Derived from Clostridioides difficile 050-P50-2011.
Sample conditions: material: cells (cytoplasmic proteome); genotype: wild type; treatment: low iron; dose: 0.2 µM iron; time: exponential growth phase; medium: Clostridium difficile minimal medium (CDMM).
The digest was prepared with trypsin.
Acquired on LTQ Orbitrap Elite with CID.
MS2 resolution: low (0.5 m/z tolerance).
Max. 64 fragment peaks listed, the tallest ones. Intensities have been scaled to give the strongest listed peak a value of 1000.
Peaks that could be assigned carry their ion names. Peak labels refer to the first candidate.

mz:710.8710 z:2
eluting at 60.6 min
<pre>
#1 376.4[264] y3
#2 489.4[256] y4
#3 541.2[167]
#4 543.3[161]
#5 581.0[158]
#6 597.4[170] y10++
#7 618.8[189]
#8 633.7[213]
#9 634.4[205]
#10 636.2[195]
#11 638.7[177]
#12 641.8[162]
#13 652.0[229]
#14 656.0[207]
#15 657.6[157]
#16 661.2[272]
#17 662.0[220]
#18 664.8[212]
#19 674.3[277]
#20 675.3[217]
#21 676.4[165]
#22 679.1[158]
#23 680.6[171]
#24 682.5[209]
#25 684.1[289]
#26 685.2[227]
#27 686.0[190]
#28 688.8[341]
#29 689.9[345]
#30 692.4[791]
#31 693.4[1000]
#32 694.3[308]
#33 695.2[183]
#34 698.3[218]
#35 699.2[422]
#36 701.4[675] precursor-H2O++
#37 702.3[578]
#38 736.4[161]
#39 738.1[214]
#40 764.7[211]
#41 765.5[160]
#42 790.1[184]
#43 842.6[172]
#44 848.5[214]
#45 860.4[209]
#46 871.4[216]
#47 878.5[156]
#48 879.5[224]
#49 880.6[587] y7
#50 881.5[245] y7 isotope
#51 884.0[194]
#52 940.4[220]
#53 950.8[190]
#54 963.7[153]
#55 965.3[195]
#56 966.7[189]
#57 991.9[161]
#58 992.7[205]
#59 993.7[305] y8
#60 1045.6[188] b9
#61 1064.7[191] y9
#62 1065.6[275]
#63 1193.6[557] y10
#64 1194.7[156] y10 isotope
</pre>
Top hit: VQEAIN[+0.9840]EFLTQK
How sure: 99%
Calculated mass: 1419.7246 Da
Precursor error: +2.0 ppm
Explained intensity: 22%
Backbone bonds with an ion: 6 of 11
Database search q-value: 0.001
Order taken from the database: V1-Q2, N6-F8, T10-K12